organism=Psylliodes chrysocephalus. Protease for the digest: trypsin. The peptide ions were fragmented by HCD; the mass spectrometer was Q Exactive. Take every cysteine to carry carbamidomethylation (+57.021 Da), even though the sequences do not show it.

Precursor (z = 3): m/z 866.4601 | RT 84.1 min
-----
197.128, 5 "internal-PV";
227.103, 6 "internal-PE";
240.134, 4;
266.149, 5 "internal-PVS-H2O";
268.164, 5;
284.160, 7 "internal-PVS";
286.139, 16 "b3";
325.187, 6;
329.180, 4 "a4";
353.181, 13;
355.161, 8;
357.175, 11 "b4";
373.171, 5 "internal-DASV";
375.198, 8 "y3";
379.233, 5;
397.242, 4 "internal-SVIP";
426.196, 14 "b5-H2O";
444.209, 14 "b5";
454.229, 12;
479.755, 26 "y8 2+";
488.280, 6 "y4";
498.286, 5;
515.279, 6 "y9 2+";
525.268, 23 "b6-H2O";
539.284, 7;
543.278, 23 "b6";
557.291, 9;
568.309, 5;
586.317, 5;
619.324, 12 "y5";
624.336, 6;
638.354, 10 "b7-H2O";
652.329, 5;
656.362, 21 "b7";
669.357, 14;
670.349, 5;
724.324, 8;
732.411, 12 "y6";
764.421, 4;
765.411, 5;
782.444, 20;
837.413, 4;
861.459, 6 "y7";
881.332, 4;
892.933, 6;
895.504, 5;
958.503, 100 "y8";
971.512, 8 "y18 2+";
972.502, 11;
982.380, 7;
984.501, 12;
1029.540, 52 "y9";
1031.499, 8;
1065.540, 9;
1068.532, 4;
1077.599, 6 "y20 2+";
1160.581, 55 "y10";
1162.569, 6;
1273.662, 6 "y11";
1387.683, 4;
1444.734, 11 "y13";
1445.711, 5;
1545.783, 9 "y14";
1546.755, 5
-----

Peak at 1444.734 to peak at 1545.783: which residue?
A gap of 101.049 fits threonine (T), residue mass 101.048.

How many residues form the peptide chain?
It contains 25 residues.

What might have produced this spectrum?
VADASVIPVSITGNLMAPEIMIAER (prob. 99%)

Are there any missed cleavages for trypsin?
Zero.